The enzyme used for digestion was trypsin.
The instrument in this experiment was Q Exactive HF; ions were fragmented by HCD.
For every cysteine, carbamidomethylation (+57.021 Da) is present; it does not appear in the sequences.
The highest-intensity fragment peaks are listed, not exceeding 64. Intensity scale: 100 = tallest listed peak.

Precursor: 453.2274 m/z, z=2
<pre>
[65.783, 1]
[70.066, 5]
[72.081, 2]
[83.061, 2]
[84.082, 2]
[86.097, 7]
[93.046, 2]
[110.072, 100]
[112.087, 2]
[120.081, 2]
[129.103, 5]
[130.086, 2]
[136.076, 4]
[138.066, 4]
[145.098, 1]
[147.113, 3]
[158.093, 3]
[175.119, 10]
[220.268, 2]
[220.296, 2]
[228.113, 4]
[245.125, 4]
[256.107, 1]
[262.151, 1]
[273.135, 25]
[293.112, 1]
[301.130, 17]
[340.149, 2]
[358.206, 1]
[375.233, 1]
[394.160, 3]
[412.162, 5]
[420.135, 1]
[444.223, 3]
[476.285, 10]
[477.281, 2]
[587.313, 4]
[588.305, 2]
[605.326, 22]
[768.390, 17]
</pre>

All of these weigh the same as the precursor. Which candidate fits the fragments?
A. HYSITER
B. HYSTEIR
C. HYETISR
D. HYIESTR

Option: C; peptide: HYETISR.

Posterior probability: 99%
Peak identities: 175.119 [y1+], 262.151 [y2+], 375.233 [y3+], 476.285 [y4+], 605.326 [y5+], 768.390 [y6+], 301.130 [b2+], 158.093 [y1-NH3+], 245.125 [y2-NH3+], 358.206 [y3-NH3+], 587.313 [y5-H2O+], 588.305 [y5-NH3+], 412.162 [b3-H2O+], 273.135 [a2+], 444.223 [precursor-H2O++], 293.112 [internal-YE], 394.160 [internal-YET], 86.097 [imm. L/I], 110.072 [imm. H], 112.087 [imm. R-NH3], 136.076 [imm. Y]